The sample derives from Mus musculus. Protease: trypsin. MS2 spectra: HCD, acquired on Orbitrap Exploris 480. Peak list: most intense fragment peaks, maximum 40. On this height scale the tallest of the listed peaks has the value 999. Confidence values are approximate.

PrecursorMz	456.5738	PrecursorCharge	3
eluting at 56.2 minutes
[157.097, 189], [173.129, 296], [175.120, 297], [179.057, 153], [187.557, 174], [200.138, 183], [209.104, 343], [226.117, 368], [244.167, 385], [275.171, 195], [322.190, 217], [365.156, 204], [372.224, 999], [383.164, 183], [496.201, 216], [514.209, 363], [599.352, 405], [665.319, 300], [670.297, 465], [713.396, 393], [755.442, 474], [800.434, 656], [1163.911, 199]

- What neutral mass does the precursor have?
  M = (m/z − 1.00728) × 3 = 1366.700 Da.

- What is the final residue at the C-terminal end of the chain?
  K = lysine.

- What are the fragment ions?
  275.171 is y_2 +QK | 372.224 is y_3 +P | 599.352 is y_5 +NL | 755.442 is y_7 +GV | 209.104 is b_2 +AH | 383.164 is b_4 +SS | 514.209 is b_5 +M | 670.297 is b_7 +VG | 365.156 is b_4-H2O | 496.201 is b_5-H2O | 157.097 is int. VG | 226.117 is int. PQ

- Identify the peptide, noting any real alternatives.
  AHSSMVGVNLPQK, 0.99

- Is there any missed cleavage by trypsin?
  Zero.

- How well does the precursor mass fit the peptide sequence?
  The calculated m/z equals 456.5748; accordingly, the error equals -2.3 ppm.

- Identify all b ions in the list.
  b2, b4, b5 and b7.

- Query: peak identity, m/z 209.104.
  The ion observed at m/z 209.104 is b_2. It represents the first 2 residues (AH), charge 1+.